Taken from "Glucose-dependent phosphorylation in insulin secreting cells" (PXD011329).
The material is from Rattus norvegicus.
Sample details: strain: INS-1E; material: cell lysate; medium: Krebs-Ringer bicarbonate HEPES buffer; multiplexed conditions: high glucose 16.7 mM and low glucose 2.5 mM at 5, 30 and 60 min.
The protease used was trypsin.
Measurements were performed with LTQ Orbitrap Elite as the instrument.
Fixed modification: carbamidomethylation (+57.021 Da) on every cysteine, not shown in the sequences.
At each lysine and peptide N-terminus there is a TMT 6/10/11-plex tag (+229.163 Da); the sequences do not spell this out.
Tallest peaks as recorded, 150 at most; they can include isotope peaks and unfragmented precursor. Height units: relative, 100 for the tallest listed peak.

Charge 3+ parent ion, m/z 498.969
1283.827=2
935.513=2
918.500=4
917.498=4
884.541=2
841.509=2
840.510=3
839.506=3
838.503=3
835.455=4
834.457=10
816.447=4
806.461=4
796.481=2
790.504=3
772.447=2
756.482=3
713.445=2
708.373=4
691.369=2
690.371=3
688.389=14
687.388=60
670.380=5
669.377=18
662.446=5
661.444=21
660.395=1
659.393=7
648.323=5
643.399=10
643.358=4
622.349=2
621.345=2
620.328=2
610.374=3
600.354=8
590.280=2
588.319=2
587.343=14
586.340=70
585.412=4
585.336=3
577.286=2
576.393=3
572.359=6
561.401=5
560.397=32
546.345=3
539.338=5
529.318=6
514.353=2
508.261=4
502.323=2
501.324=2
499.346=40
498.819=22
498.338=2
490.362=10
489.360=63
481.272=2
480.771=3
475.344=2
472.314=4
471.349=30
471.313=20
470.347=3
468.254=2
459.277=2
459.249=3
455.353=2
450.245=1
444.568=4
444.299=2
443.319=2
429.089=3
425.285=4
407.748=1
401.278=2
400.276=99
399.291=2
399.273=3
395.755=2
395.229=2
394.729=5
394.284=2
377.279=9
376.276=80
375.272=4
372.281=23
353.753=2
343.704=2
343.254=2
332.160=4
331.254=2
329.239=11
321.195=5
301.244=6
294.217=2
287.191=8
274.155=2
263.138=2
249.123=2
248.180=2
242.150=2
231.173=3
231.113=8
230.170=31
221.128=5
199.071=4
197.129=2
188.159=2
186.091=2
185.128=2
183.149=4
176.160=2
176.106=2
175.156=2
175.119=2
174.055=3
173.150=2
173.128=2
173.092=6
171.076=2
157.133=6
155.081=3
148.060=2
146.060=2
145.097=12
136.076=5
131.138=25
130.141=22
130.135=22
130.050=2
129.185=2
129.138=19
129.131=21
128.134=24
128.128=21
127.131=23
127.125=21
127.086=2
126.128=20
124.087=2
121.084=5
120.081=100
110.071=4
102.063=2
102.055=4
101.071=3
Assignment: VAADTFTALK
Match probability: 99%
Not ruled out: n/a
Elemental formula: C63[13C]8H117N13[15N]2O19
Theoretical neutral mass: 1493.8859 Da
Explained intensity: 76%
Cleavages seen: 9 of 9
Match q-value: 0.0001
Organism: Rattus norvegicus
Order not shown by the fragments: none
Matched peaks:
m/z 120.081: F immonium
m/z 121.084: F immonium isotope
m/z 126.128: tag reporter
m/z 127.125: tag reporter
m/z 127.131: tag reporter
m/z 128.128: tag reporter
m/z 128.134: tag reporter
m/z 129.131: tag reporter
m/z 129.138: tag reporter
m/z 130.135: tag reporter
m/z 130.141: tag reporter
m/z 131.138: tag reporter
m/z 145.097: int(TA-CO)
m/z 155.081: int(TA-H2O)
m/z 157.133: int(AL-CO)
m/z 173.092: int(TA)
m/z 185.128: int(AL)
m/z 221.128: int(TF-CO)
m/z 230.170: cleaved tag
m/z 231.113: int(TF-H2O)
m/z 231.173: cleaved tag isotope
m/z 249.123: int(TF)
m/z 301.244: a1+
m/z 329.239: b1+
m/z 372.281: a2+
m/z 376.276: y1+
m/z 377.279: y1+ isotope
m/z 395.755: y5-H2O++
m/z 400.276: b2+
m/z 401.278: b2+ isotope
m/z 443.319: a3+
m/z 471.313: b3+
m/z 471.349: y2-H2O+
m/z 472.314: b3+ isotope
m/z 489.360: y2+
m/z 490.362: y2+ isotope
m/z 560.397: y3+
m/z 561.401: y3+ isotope
m/z 586.340: b4+
m/z 587.343: b4+ isotope
m/z 659.393: a5+
m/z 660.395: a5+ isotope
m/z 661.444: y4+
m/z 662.446: y4+ isotope
m/z 669.377: b5-H2O+
m/z 670.380: b5-H2O+ isotope
m/z 687.388: b5+
m/z 688.389: b5+ isotope
m/z 790.504: y5-H2O+
m/z 806.461: a6+
m/z 816.447: b6-H2O+
m/z 834.457: b6+
m/z 835.455: b6+ isotope
m/z 917.498: b7-H2O+
m/z 918.500: b7-H2O+ isotope
m/z 935.513: b7+